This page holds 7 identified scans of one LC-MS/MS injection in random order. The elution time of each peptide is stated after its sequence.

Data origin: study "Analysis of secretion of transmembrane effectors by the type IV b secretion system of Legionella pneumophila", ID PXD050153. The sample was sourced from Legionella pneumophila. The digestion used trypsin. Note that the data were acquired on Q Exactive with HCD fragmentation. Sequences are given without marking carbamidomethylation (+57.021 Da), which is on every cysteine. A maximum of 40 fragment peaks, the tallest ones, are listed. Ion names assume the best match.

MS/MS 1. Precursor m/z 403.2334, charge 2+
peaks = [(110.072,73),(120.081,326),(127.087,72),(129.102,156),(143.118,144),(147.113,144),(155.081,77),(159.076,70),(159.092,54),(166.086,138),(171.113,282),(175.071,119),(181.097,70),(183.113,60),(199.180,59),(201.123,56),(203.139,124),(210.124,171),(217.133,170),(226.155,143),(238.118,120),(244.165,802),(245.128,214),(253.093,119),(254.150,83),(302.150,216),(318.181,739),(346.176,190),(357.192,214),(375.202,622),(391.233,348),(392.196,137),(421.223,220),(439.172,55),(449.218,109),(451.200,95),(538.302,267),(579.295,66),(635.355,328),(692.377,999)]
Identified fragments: {"120.081": "F immonium", "127.087": "GP-CO internal", "129.102": "y1-H2O", "143.118": "a2", "147.113": "y1", "155.081": "GP internal", "171.113": "b2", "217.133": "PF-CO internal", "226.155": "y2-H2O", "244.165": "y2", "245.128": "PF internal", "302.150": "GPF internal", "318.181": "y5^2+", "391.233": "y3", "392.196": "PFF internal", "449.218": "GPFF internal", "538.302": "y4", "635.355": "y5", "692.377": "y6"}
Ranking: {"IGPFFPK": "99%"}
RT: 29.6 min

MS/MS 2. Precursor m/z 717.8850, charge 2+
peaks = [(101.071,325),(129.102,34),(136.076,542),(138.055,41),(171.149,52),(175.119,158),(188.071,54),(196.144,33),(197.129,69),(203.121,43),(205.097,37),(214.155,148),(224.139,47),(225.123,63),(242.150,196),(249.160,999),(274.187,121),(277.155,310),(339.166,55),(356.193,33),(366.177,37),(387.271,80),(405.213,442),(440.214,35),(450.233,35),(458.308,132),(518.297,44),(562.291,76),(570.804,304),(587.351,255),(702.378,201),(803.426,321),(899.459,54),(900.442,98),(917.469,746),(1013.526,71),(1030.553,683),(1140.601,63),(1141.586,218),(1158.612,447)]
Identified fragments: {"101.071": "Q immonium", "136.076": "Y immonium", "175.119": "y1", "214.155": "IQ-CO internal", "242.150": "IQ internal", "249.160": "a2", "274.187": "y2", "277.155": "b2", "356.193": "QLN internal", "387.271": "y3", "405.213": "b3", "450.233": "y8-H2O^2+", "458.308": "y4", "518.297": "b4", "570.804": "y10-H2O^2+", "587.351": "y5", "702.378": "y6", "803.426": "y7", "899.459": "y8-H2O", "900.442": "y8-NH3", "917.469": "y8", "1013.526": "y9-NH3", "1030.553": "y9", "1140.601": "y10-H2O", "1141.586": "y10-NH3", "1158.612": "y10"}
Ranking: {"YIQLNTDEAIVR": "99%"}
RT: 29.1 min

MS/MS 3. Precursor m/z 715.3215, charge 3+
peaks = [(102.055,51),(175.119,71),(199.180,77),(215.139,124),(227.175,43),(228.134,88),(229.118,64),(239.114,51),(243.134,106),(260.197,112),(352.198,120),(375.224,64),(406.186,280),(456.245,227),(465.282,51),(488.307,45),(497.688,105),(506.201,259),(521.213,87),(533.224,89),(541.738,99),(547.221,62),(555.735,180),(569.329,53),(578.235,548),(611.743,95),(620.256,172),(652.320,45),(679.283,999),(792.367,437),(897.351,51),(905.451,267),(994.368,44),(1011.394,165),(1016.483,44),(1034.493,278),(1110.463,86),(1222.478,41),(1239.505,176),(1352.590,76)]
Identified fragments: {"102.055": "E immonium", "175.119": "y1", "199.180": "LI-CO internal", "215.139": "a2", "227.175": "LI internal", "229.118": "VE internal", "243.134": "b2", "406.186": "y3", "456.245": "NVEL internal", "497.688": "b8-NH3^2+", "506.201": "b8^2+", "521.213": "y4", "547.221": "b9-NH3^2+", "555.735": "b9^2+", "578.235": "y5", "611.743": "b10-NH3^2+", "620.256": "b10^2+", "679.283": "y6", "792.367": "y7", "897.351": "b7", "905.451": "y8", "994.368": "b8-NH3", "1011.394": "b8", "1016.483": "y9-H2O", "1034.493": "y9", "1110.463": "b9", "1222.478": "b10-NH3", "1239.505": "b10", "1352.590": "b11"}
Ranking: {"LEEHNCNNVELITGDACR": "99%"}
RT: 21.2 min

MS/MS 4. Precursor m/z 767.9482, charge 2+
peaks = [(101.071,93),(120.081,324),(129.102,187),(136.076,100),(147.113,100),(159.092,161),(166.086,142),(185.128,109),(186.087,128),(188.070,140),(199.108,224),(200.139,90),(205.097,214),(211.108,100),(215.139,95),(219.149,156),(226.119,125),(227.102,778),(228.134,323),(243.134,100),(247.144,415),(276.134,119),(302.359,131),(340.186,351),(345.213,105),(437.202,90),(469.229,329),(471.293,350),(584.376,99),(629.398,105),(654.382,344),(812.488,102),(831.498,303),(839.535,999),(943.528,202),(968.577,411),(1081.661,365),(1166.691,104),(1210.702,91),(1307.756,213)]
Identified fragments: {"129.102": "y1-H2O", "147.113": "y1", "200.139": "a2", "211.108": "b2-NH3", "228.134": "b2", "340.186": "PEI internal", "437.202": "b4-NH3", "469.229": "PEIE internal", "629.398": "y6", "654.382": "y12^2+", "839.535": "y8", "968.577": "y9", "1081.661": "y10", "1210.702": "y11", "1307.756": "y12"}
Ranking: {"INPEIEPILANIAK": "99%"}
RT: 43.8 min

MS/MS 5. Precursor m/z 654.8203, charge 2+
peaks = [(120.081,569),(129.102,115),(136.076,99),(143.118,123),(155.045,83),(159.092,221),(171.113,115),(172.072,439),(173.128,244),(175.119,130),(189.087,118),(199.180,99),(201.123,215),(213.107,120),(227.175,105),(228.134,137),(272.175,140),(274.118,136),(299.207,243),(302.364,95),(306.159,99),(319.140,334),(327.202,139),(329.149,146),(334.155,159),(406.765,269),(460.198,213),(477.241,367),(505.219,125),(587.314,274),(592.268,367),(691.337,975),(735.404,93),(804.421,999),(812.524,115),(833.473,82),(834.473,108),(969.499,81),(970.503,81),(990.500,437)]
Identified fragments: {"120.081": "F immonium", "155.045": "b2-NH3", "159.092": "W immonium", "172.072": "b2", "175.119": "y1", "306.159": "FW-CO internal", "319.140": "b3", "334.155": "FW internal", "477.241": "y4", "505.219": "b4", "592.268": "y5", "691.337": "y6", "804.421": "y7", "990.500": "y8"}
Ranking: {"GNFWIVDSNTR": "99%"}
RT: 33.5 min

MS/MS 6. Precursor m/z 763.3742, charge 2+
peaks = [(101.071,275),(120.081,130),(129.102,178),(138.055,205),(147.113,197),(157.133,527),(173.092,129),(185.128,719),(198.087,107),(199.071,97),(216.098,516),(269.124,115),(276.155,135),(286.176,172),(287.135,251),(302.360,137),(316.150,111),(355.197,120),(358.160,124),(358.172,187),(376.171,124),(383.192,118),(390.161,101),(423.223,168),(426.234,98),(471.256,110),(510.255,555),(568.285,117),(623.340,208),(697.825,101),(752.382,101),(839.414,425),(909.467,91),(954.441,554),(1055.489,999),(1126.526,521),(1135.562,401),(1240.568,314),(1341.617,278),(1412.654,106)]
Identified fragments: {"120.081": "F immonium", "129.102": "y1-H2O", "147.113": "y1", "157.133": "a2", "173.092": "AT internal", "185.128": "b2", "198.087": "TN-H2O internal", "216.098": "TN internal", "269.124": "ATN-H2O internal", "276.155": "y2", "286.176": "b3", "287.135": "ATN internal", "358.172": "ATNA internal", "383.192": "b4-NH3", "423.223": "y3", "471.256": "b5", "510.255": "y4", "623.340": "y5", "697.825": "y13-H2O^2+", "752.382": "y6", "839.414": "y7", "954.441": "y8", "1055.489": "y9", "1126.526": "y10", "1240.568": "y11", "1341.617": "y12", "1412.654": "y13"}
Ranking: {"IATNATDSEISFEK": "99%"}
RT: 22.9 min

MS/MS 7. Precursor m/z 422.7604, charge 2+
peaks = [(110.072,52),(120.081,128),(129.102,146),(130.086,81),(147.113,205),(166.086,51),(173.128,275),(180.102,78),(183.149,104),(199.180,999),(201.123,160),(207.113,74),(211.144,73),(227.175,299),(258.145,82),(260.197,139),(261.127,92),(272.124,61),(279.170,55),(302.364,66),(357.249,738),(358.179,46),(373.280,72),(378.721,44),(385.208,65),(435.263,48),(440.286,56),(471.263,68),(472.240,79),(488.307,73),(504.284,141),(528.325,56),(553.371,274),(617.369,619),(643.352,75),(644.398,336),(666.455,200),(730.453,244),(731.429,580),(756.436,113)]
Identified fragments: {"129.102": "y1-H2O", "130.086": "y1-NH3", "147.113": "y1", "173.128": "a2", "201.123": "b2", "258.145": "b3", "260.197": "y2", "272.124": "GVD internal", "373.280": "y3", "385.208": "GVDL internal", "472.240": "b5", "488.307": "y4", "644.398": "y6", "731.429": "y7"}
Ranking: {"LSGVDLLK": "99%"}
RT: 27.8 min